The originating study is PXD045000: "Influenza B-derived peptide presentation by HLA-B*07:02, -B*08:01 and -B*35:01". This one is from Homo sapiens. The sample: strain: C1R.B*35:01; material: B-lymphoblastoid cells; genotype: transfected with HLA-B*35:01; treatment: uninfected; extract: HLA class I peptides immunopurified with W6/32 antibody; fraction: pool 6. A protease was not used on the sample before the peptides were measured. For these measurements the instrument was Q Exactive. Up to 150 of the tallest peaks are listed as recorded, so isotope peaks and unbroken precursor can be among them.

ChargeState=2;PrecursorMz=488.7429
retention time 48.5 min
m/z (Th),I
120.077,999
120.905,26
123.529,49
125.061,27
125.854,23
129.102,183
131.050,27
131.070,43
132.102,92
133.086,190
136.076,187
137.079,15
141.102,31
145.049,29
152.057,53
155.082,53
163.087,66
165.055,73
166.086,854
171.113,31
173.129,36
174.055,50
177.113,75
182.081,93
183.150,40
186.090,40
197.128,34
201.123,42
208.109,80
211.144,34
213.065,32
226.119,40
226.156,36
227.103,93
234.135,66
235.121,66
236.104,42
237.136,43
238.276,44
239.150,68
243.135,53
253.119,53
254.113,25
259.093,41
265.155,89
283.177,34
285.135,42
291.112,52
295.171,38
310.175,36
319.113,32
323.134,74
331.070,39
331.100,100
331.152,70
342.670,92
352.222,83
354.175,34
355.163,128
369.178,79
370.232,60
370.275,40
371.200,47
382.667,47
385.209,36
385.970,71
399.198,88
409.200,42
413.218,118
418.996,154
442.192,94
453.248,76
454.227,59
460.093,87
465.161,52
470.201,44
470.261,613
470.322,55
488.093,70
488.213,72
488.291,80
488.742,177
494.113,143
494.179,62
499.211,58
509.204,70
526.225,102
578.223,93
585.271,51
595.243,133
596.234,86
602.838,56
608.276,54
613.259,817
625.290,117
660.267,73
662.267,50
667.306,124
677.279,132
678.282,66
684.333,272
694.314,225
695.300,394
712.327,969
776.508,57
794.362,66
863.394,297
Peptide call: SPEQGNVVF
Confidence in the match: near certain
Other possibilities: none found
Chemical formula: C43H65N11O15
Calculated mass: 975.4662 Da
Protein: Elongation factor-like GTPase 1 (EFL1, Q7Z2Z2)
Residues: 226-234
Organism: Homo sapiens
Observed mass: 975.471 Da
Order not fixed by the main ion series: S1-Q4
Labelled peaks: {"166.086": "y1", "265.155": "y2", "442.192": "b4", "499.211": "b5", "613.259": "b6", "712.327": "b7", "595.243": "b6-H2O", "596.234": "b6-NH3", "694.314": "b7-H2O", "695.300": "b7-NH3", "794.362": "b8-NH3", "684.333": "a7", "488.742": "parent++", "355.163": "internal PEQ", "399.198": "internal QGNV", "526.225": "internal PEQGN", "625.290": "internal PEQGNV"}